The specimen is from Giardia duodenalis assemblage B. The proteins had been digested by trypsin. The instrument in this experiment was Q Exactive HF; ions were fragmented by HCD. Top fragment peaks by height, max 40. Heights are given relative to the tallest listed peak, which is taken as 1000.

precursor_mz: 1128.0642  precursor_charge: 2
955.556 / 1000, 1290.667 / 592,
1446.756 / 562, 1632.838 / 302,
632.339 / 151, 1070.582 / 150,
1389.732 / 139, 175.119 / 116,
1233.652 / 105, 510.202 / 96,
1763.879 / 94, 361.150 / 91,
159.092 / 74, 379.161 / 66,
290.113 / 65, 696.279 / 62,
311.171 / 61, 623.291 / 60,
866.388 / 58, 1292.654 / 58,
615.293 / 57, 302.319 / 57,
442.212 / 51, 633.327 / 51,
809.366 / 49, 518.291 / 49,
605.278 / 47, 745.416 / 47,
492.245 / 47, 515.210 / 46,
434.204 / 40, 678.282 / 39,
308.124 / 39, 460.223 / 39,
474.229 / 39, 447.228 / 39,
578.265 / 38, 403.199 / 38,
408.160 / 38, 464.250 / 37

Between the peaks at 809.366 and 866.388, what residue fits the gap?
The spacing of 57.022 matches glycine (G), whose residue mass is 57.021.

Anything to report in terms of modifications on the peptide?
Negative.

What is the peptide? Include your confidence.
IGYSAMWGVGYDPLINTLER
Assignment confidence: confident, 99%
Close rivals: none

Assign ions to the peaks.
159.092 imm(W), 175.119 y1+, 290.113 int. GYS-H2O, 308.124 int. GYS, 379.161 int. GYSA, 403.199 b4-H2O+, 464.250 a5+, 474.229 b5-H2O+, 492.245 b5+, 518.291 y4+, 605.278 b6-H2O+, 623.291 b6+, 632.339 y5+, 745.416 y6+, 809.366 b7+, 866.388 b8+, 955.556 y8+, 1070.582 y9+, 1233.652 y10+, 1290.667 y11+, 1389.732 y12+, 1446.756 y13+, 1632.838 y14+, 1763.879 y15+

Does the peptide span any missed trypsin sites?
Missed sites: 0.

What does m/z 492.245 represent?
Peak m/z 492.245 -> b5+: the first 5 residues (IGYSA), charge 1+.